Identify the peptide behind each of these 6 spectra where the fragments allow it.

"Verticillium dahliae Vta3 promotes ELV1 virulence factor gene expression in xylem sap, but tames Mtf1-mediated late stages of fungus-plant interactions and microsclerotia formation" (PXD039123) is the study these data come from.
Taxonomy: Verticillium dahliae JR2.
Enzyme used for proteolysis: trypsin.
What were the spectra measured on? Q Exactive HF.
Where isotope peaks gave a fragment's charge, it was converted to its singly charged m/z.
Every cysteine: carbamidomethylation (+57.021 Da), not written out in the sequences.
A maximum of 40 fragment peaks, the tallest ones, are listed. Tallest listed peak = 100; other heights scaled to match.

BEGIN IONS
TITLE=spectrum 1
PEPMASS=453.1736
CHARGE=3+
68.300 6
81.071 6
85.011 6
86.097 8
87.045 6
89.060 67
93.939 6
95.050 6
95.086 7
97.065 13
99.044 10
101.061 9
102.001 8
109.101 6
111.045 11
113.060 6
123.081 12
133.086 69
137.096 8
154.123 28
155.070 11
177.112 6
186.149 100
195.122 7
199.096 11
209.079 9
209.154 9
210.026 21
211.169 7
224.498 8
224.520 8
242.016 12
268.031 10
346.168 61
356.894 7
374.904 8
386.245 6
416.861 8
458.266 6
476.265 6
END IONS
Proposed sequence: not identified

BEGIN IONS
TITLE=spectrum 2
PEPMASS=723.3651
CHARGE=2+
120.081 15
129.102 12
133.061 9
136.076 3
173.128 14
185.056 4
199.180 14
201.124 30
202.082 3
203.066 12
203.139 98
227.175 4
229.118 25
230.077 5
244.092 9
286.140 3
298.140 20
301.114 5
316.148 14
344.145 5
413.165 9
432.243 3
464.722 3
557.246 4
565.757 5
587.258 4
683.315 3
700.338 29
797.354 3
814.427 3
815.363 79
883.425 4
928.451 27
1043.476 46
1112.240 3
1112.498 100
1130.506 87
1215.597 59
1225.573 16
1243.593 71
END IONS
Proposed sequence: not identified

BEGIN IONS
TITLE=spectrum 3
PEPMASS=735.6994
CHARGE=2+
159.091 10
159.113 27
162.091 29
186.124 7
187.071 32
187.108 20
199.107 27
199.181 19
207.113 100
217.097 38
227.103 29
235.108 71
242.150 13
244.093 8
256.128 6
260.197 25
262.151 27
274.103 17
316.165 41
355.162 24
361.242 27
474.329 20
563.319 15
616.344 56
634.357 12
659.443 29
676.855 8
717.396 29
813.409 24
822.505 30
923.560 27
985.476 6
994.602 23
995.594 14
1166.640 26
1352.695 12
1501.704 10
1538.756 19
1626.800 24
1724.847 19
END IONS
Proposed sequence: not identified

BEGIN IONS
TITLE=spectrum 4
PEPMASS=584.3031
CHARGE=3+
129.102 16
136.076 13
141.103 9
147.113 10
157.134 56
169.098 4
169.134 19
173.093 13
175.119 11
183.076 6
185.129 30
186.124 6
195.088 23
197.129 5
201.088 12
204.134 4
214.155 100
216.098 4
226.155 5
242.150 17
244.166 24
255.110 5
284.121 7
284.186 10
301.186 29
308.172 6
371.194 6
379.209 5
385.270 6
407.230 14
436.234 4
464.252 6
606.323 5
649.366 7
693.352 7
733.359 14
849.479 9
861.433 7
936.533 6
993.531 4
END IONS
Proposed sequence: unassigned

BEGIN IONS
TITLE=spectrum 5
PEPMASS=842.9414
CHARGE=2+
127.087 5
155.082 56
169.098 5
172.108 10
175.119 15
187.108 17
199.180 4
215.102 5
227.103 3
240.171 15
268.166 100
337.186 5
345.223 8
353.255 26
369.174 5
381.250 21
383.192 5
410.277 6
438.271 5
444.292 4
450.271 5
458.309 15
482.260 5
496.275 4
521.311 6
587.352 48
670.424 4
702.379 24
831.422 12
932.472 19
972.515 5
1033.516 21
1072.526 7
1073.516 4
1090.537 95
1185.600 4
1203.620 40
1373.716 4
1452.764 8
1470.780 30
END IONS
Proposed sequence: GPGLNRSATAPNPSAFK (doubtful)
Fragment assignments:
* 127.09 = a2
* 155.08 = b2
* 268.17 = internal PGL
* 831.42 = y8
* 932.47 = y9
* 1072.53 = y11-H2O
* 1073.52 = y11-NH3
* 1090.54 = y11
* 1373.72 = b15-H2O

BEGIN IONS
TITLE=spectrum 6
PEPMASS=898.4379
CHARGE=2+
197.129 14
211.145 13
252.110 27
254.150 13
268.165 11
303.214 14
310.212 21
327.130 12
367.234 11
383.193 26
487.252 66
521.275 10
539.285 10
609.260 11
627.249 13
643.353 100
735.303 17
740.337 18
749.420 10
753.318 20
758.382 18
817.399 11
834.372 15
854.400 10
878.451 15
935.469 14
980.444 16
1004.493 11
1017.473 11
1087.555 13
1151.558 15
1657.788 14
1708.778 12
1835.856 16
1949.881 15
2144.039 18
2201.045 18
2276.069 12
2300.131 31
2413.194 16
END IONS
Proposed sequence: unknown